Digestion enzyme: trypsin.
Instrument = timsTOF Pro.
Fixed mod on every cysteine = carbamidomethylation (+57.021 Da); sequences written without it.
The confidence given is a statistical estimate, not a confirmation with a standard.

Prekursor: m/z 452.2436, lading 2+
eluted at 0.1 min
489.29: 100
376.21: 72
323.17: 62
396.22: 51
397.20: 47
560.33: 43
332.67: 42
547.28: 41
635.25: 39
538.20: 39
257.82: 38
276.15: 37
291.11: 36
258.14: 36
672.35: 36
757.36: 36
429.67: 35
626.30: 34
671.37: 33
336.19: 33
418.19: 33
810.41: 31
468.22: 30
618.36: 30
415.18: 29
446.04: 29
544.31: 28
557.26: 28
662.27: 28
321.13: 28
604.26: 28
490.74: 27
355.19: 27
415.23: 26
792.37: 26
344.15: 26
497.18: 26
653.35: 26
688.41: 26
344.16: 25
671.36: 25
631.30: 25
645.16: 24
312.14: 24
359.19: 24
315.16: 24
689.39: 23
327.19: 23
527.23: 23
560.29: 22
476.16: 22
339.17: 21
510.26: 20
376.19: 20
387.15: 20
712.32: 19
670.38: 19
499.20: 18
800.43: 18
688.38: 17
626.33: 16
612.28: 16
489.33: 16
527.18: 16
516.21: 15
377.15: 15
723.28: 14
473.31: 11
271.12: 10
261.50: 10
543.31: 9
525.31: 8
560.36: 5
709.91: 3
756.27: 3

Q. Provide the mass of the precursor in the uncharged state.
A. First m/z − 1.00728, then × 2: 902.473 Da.

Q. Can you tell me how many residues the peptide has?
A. Its length is 8 residues.

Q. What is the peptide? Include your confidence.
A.
1. SQQALTQK, probability 90%

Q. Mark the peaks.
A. 258.14 -> y2-NH3, 336.19 -> y6-NH3++, 344.16 -> b3, 359.19 -> y3-NH3, 376.21 -> y3, 415.18 -> b4, 489.29 -> y4, 510.26 -> b5-H2O, 543.31 -> y5-NH3, 560.33 -> y5, 670.38 -> y6-H2O, 671.37 -> y6-NH3, 688.41 -> y6

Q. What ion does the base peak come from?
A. m/z: 489.29 | Ion: y4 | Description: the last 4 residues (LTQK), charge 1+

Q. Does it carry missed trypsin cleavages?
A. Count: 0.

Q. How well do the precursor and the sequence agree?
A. With a calculated m/z of 452.2483, the error comes to -10.5 ppm.